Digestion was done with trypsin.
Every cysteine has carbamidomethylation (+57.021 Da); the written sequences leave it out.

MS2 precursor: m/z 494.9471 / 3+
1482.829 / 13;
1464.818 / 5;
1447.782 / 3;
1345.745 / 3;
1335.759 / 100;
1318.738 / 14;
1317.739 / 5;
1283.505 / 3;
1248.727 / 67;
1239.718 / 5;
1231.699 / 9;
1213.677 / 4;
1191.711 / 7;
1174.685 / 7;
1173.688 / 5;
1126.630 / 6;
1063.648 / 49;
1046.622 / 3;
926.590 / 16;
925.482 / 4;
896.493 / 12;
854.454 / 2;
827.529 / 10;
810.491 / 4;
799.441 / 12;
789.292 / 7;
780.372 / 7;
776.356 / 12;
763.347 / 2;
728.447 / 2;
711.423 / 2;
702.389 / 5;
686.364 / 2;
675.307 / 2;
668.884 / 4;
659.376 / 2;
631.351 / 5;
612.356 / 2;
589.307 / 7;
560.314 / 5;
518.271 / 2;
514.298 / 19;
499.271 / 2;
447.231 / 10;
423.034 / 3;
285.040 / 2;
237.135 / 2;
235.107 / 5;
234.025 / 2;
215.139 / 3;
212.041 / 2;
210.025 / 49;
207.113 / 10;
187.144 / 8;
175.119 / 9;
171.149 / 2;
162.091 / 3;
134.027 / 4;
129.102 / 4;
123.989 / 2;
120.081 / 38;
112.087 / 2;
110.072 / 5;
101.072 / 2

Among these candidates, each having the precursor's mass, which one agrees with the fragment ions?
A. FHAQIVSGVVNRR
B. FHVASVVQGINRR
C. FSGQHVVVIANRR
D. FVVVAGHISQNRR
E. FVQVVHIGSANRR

C

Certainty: almost certain, 99%
Marked peaks: 175.119 is y1, 728.447 is y6, 827.529 is y7, 926.590 is y8, 1063.648 is y9, 1191.711 is y10, 1248.727 is y11, 1335.759 is y12, 235.107 is b2, 854.454 is b8, 499.271 is y4-NH3, 612.356 is y5-NH3, 711.423 is y6-NH3, 810.491 is y7-NH3, 1046.622 is y9-NH3, 1174.685 is y10-NH3, 1231.699 is y11-NH3, 1317.739 is y12-H2O, 1318.738 is y12-NH3, 659.376 is y12-H2O(2+), 207.113 is a2, 1482.829 is precursor, 237.135 is internal-HV, 101.072 is immonium Q, 110.072 is immonium H, 112.087 is immonium R-NH3, 120.081 is immonium F